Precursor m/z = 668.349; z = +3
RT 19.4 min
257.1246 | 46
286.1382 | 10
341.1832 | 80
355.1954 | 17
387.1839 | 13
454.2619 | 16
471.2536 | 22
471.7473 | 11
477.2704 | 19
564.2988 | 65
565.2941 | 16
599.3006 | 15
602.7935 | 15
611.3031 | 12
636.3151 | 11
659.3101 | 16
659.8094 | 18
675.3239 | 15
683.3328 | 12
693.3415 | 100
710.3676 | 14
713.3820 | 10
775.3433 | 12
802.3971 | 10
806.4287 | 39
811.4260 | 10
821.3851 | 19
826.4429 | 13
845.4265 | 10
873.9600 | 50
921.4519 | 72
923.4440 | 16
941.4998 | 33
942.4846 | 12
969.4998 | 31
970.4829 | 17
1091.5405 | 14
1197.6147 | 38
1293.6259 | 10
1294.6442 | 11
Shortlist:
#1 AGGAPEKVTTGLDIESGSVSK: confident
PTMs: none | Formula: C84H143N23O33 | Calculated mass: 2002.0219 Da | Matched intensity: 60% | Bonds covered: 10 of 20 | Source protein: Peptidase, S9B (Dipeptidyl peptidase IV) subfamily (MXAN_6038, Q1CZK0) | Residues: 421-441 | Measured neutral mass: 2002.025 Da | Stretches of unproven order: A1-A4, P5-K7, V8-T9, G17-K21
Ion assignments:
693.3415	y7
921.4519	y9
564.2988	y6
873.9600	y17²⁺
257.1246	b4
806.4287	y8
1197.6147	b13
941.4998	a11
969.4998	b11
477.2704	y5
355.1954	int(PEK)
675.3239	y7-H2O
599.3006	b13²⁺
1091.5405	y11
611.3031	b7
286.1382	int(GLD)
811.4260	b9

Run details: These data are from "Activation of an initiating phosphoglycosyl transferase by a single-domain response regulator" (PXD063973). Taxon: Myxococcus xanthus DK 1622. Conditions of this sample: strain: DK1622 background; material: cells. The proteins had been digested by trypsin. Recorded with HCD fragmentation (instrument: Orbitrap Exploris 480).